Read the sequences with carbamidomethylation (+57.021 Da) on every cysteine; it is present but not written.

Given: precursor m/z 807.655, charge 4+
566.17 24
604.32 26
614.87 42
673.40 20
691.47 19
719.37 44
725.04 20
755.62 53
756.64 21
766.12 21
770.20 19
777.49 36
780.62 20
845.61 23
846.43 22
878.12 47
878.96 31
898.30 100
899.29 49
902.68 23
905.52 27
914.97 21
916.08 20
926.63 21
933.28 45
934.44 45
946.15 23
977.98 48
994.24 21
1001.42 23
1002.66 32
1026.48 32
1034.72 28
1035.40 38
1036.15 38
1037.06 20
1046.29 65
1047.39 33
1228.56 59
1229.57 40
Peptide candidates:
- ANDHQGFYLLNSIIEHM(ox)PPESVDQYR(+6)K(+4) (prob. 0.99)
Modifications: oxidation on M17, a heavy SILAC label on R26 and a SILAC label on K27
Chemical formula: C136[13C]6H209[2H]4N39O45S
Calculated mass: 3226.5751 Da
Explained intensity: 42%
Backbone bonds with an ion: 12 of 26
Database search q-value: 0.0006
Protein: Exportin-2 (CSE1L, P55060)
Organism: Homo sapiens
Neutral mass: 3226.591 Da
Peaks accounted for:
| m/z | ion |
|---|---|
| 604.32 | y4 |
| 719.37 | y5 |
| 905.52 | y7 |
| 1228.56 | y10 |
| 614.87 | y10++ |
| 878.12 | y14++ |
| 934.44 | y15++ |
| 977.98 | y16++ |
| 1035.40 | y17++ |
| 566.17 | b5 |
| 770.20 | b7 |
| 933.28 | b8 |
| 1046.29 | b9 |
| 1047.39 | b9 M+1 |

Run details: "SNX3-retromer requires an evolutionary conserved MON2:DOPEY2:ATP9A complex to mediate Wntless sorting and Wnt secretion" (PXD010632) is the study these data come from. Sample origin: Homo sapiens. Sample conditions: strain: RPE-1; material: cell lysate; extract: GFP nanotrap immunoprecipitation; silac channels: GFP (light), GFP-SNX3 (medium), GFP-SNX12 (heavy). The enzyme used for digestion was trypsin. Fragmentation by CID; spectra measured on LTQ Orbitrap Velos. Fragment masses are of low resolution, good to about 0.5 m/z.